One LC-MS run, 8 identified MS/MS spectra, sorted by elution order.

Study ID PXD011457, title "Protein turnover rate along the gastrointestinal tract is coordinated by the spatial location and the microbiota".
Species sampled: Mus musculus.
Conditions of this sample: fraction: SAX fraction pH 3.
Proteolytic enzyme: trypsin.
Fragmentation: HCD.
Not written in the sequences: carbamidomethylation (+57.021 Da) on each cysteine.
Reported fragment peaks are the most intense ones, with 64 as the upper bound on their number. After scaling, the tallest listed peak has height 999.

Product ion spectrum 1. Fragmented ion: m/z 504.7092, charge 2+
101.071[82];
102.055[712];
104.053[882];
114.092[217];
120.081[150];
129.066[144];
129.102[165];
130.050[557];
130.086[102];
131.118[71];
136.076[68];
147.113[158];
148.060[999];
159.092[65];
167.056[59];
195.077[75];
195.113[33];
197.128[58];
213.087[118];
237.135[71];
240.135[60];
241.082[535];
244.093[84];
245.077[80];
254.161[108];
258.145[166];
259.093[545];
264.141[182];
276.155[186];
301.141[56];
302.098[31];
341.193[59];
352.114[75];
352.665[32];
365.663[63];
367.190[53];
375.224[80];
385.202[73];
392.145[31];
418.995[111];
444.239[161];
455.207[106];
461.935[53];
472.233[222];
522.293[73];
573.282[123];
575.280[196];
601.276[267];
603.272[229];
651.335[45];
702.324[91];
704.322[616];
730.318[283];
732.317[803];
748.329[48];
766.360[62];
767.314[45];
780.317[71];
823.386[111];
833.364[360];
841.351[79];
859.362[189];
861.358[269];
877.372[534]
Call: MPRSMEEE (confidence 99%)
PTMs: none | Monoisotopic mass: 1007.4052 Da | Explained intensity: 67% | Bonds covered: 7 of 7
Peaks accounted for: 102.055 E immonium | 104.053 M immonium | 130.050 y1-H2O | 148.060 y1 | 254.161 internal-PR | 259.093 y2-H2O | 341.193 internal-PRS | 367.190 b3-H2O | 385.202 b3 | 444.239 a4 | 455.207 b4-NH3 | 472.233 b4 | 575.280 a5 | 601.276 internal-PRSME | 603.272 b5 | 704.322 a6 | 730.318 internal-PRSMEE | 732.317 b6 | 780.317 y6 | 833.364 a7 | 859.362 y7-H2O | 861.358 b7 | 877.372 y7

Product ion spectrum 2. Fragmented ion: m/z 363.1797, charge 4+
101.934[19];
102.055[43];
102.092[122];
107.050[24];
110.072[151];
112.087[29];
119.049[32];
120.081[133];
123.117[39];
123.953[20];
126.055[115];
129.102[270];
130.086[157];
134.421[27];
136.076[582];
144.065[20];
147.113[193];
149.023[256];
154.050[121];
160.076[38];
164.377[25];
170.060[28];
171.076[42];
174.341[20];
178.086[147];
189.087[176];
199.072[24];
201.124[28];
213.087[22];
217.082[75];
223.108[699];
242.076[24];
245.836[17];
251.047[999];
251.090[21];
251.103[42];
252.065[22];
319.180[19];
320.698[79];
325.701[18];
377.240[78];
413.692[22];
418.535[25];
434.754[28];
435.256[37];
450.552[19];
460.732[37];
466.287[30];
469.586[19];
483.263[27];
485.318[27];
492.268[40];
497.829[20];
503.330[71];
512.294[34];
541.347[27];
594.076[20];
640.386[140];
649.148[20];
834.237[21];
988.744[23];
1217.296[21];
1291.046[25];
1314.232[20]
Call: SYSEDDIHRSIK (confidence 99%)
PTMs: none | Monoisotopic mass: 1448.6896 Da | Explained intensity: 52% | Bonds covered: 7 of 11
Peaks accounted for: 102.055 E immonium | 110.072 H immonium | 112.087 R-NH3 immonium | 129.102 y1-H2O | 130.086 y1-NH3 | 136.076 Y immonium | 147.113 y1 | 189.087 internal-SE-CO | 199.072 internal-SE-H2O | 201.124 internal-SI | 217.082 internal-SE | 223.108 a2 | 251.103 b2 | 320.698 y5²⁺ | 377.240 y6²⁺ | 434.754 y7²⁺ | 483.263 y8-H2O²⁺ | 485.318 y4-H2O | 492.268 y8²⁺ | 503.330 y4 | 640.386 y5

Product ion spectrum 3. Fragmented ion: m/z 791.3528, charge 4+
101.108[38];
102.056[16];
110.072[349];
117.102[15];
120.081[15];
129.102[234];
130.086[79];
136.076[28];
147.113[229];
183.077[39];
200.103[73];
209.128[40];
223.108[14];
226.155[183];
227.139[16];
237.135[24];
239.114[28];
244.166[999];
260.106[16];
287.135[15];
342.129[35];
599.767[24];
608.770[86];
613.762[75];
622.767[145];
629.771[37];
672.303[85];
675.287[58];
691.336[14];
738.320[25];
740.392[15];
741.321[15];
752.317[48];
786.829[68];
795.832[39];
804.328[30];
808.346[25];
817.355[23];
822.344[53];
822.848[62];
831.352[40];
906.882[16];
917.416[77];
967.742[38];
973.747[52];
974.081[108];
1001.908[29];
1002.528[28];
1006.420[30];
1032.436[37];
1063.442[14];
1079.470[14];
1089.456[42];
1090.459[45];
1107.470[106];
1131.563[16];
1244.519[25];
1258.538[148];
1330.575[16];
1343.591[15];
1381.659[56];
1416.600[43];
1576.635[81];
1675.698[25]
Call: ENGGDRETFTHVCSAPEDIECRAATDPK (confidence 90%)
PTMs: only the fixed ones | Monoisotopic mass: 3161.3778 Da | Explained intensity: 74% | Bonds covered: 10 of 27
Peaks accounted for: 101.108 K immonium | 102.056 a1 | 110.072 H immonium | 120.081 F immonium | 129.102 y1-H2O | 130.086 y1-NH3 | 147.113 y1 | 226.155 y2-H2O | 227.139 y2-NH3 | 237.135 internal-HV | 239.114 internal-TH | 244.166 y2 | 260.106 internal-VC | 342.129 internal-PED | 613.762 b11-H2O²⁺ | 622.767 b11²⁺ | 672.303 b12²⁺ | 752.317 b13²⁺ | 786.829 b14-H2O²⁺ | 795.832 b14²⁺ | 822.344 b15-H2O²⁺ | 822.848 b15-H2O²⁺+i | 831.352 b15²⁺ | 973.747 b26³⁺ | 974.081 b26³⁺+i | 1001.908 b18²⁺ | 1006.420 b9 | 1079.470 a10 | 1089.456 b10-H2O | 1090.459 b10-H2O+i | 1107.470 b10 | 1244.519 b11 | 1343.591 b12

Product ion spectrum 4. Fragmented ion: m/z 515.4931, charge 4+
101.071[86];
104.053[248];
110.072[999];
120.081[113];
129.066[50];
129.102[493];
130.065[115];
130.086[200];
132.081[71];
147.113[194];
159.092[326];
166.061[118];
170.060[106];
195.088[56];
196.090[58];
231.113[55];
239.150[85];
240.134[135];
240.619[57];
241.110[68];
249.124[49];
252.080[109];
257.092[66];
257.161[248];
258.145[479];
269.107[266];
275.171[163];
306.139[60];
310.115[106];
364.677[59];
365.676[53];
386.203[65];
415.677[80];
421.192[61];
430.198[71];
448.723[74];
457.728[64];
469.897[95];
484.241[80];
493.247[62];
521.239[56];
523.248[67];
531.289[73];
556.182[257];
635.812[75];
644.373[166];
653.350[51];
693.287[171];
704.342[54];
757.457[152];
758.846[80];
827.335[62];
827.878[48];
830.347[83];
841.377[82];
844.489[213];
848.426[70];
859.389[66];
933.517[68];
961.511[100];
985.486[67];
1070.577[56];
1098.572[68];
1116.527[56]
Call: MHARDFTVSALHGDMDQK (confidence 99%)
PTMs: none | Monoisotopic mass: 2057.9411 Da | Explained intensity: 57% | Bonds covered: 10 of 17
Peaks accounted for: 101.071 Q immonium | 104.053 M immonium | 110.072 H immonium | 120.081 F immonium | 129.102 y1-H2O | 130.086 y1-NH3 | 147.113 y1 | 195.088 internal-HG | 231.113 internal-FT-H2O | 241.110 a2 | 249.124 internal-FT | 257.161 y2-H2O | 258.145 y2-NH3 | 269.107 b2 | 275.171 y2 | 306.139 b5²⁺ | 310.115 internal-HGD | 415.677 y7²⁺ | 421.192 b7-H2O²⁺ | 430.198 b7²⁺ | 521.239 y4 | 523.248 b9²⁺ | 693.287 y6 | 830.347 y7 | 841.377 b7-H2O | 859.389 b7 | 1116.527 b10
Probably co-isolated: WSLLQQQK (2+, m/z 515.79): 531.289 y4 | 644.373 y5 | 757.457 y6 | 844.489 y7

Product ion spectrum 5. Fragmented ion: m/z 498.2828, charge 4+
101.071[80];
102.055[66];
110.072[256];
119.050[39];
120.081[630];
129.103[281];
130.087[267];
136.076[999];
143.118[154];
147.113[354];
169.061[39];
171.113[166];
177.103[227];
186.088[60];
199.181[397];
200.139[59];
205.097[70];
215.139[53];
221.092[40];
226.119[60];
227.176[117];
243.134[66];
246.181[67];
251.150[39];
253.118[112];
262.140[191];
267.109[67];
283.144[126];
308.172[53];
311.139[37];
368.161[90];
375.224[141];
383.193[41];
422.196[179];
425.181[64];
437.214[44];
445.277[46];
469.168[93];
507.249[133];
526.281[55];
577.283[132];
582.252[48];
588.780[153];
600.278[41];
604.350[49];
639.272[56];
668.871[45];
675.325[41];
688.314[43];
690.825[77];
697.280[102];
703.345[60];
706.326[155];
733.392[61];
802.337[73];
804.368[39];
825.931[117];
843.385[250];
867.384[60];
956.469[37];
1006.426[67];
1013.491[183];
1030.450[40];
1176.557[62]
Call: LLLGQEEGLRHGLEAQVK (confidence 90%)
PTMs: none | Monoisotopic mass: 1989.1007 Da | Explained intensity: 29% | Bonds covered: 8 of 17
Peaks accounted for: 101.071 Q immonium | 102.055 E immonium | 110.072 H immonium | 129.103 y1-H2O | 130.087 y1-NH3 | 147.113 y1 | 199.181 a2 | 227.176 b2 | 246.181 y2 | 308.172 internal-HGL | 437.214 internal-HGLE | 445.277 y4 | 604.350 y11²⁺ | 668.871 y12²⁺ | 733.392 y13²⁺ | 825.931 y15²⁺
Probably co-isolated: LGFYGLHESDLDK (3+, m/z 498.58): 171.113 b2 | 262.140 y2 | 375.224 y3 | 577.283 y5 | 706.326 y6 | 843.385 y7 | 956.469 y8 | 1013.491 y9 | 1176.557 y10

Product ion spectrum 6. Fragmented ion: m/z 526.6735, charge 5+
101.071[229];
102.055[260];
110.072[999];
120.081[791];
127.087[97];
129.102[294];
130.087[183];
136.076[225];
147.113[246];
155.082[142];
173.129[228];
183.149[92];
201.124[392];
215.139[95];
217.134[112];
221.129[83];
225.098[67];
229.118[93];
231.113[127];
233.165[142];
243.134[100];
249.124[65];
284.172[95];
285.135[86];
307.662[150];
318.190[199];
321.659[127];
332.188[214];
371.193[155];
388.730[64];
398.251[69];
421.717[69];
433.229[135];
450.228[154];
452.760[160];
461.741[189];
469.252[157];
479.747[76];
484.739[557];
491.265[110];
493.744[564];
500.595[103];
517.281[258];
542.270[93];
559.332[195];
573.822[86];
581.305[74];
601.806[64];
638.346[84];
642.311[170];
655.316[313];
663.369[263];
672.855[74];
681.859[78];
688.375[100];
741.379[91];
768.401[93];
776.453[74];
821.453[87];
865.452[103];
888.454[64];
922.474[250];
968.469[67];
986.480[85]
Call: RLQQHIQELESHLEAEEGARQK (confidence 99%)
PTMs: none | Monoisotopic mass: 2628.3368 Da | Explained intensity: 40% | Bonds covered: 13 of 21
Peaks accounted for: 101.071 Q immonium | 102.055 E immonium | 110.072 H immonium | 127.087 b2-NH3²⁺ | 129.102 y1-H2O | 130.087 y1-NH3 | 147.113 y1 | 332.188 b5²⁺ | 371.193 internal-IQE | 388.730 b6²⁺ | 398.251 b3 | 452.760 b7²⁺ | 500.595 b12³⁺ | 517.281 b8²⁺ | 559.332 y5 | 573.822 b9²⁺ | 581.305 b14³⁺ | 638.346 b10²⁺ | 663.369 b5 | 672.855 b11-H2O²⁺ | 681.859 b11²⁺ | 688.375 y6 | 741.379 b12-H2O²⁺ | 776.453 b6 | 888.454 y8

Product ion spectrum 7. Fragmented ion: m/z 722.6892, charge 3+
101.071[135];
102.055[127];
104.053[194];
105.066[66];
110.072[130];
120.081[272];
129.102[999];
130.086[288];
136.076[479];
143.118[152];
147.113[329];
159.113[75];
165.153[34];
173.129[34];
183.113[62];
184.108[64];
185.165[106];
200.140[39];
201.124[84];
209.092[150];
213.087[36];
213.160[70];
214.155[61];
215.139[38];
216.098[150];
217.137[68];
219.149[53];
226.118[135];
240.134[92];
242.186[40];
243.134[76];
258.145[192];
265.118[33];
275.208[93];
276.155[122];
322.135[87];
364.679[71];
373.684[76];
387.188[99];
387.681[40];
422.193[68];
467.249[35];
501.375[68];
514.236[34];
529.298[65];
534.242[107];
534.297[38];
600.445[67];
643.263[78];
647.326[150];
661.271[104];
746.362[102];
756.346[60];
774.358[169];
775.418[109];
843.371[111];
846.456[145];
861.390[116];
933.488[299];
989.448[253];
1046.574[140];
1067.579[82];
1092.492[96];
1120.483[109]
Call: ECRQSLSQMLSAKLEEEK (confidence 99%)
PTMs: only the fixed ones | Monoisotopic mass: 2165.0457 Da | Explained intensity: 67% | Bonds covered: 12 of 17
Peaks accounted for: 101.071 Q immonium | 102.055 a1 | 104.053 M immonium | 129.102 y1-H2O | 130.086 y1-NH3 | 147.113 y1 | 173.129 internal-SL-CO | 183.113 internal-SL-H2O | 200.140 internal-AK | 201.124 internal-SL | 215.139 internal-LE-CO | 216.098 internal-QS | 242.186 internal-KL | 243.134 internal-LE | 258.145 y2-H2O | 276.155 y2 | 322.135 b5-H2O²⁺ | 387.188 y3-H2O | 387.681 b6²⁺ | 422.193 b7-H2O²⁺ | 467.249 y8²⁺ | 534.242 y4 | 643.263 b5-H2O | 647.326 y5 | 661.271 b5 | 746.362 a6 | 756.346 b6-H2O | 774.358 b6 | 775.418 y6 | 843.371 b7-H2O | 846.456 y7 | 861.390 b7 | 933.488 y8 | 989.448 b8 | 1046.574 y9 | 1092.492 a9 | 1120.483 b9

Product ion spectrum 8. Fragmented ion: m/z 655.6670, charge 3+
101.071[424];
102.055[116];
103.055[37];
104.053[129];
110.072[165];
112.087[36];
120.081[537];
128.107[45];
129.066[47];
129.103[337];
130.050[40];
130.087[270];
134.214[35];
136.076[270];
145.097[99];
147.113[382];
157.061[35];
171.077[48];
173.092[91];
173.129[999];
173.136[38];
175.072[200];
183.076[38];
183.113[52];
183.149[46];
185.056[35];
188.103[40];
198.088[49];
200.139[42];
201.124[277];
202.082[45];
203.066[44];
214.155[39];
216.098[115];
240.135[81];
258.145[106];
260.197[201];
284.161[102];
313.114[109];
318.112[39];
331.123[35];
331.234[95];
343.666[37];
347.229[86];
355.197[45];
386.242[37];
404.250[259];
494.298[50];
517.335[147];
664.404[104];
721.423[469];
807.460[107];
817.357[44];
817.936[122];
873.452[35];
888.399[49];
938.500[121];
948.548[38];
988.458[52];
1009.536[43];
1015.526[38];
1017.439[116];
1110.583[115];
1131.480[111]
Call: DSQAQRMAENLGFLGSLK (confidence 99%)
PTMs: none | Monoisotopic mass: 1963.9786 Da | Explained intensity: 60% | Bonds covered: 14 of 17
Peaks accounted for: 101.071 Q immonium | 102.055 E immonium | 104.053 M immonium | 112.087 R-NH3 immonium | 120.081 F immonium | 129.103 y1-H2O | 130.087 y1-NH3 | 147.113 y1 | 175.072 a2 | 185.056 b2-H2O | 188.103 internal-SQ-CO | 198.088 internal-SQ-H2O | 203.066 b2 | 216.098 internal-SQ | 240.135 internal-LGS-H2O | 258.145 internal-LGS | 260.197 y2 | 313.114 b3-H2O | 331.123 b3 | 343.666 b6²⁺ | 347.229 y3 | 386.242 y4-H2O | 404.250 y4 | 517.335 y5 | 664.404 y6 | 721.423 y7 | 817.357 b7 | 817.936 y15²⁺ | 873.452 y16-NH3²⁺ | 888.399 b8 | 948.548 y9 | 1017.439 b9 | 1131.480 b10
Probably co-isolated: TVTAMDVVYALK (2+, m/z 655.86): 201.124 b2 | 331.234 y3 | 494.298 y4 | 807.460 y7 | 938.500 y8 | 1009.536 y9 | 1110.583 y10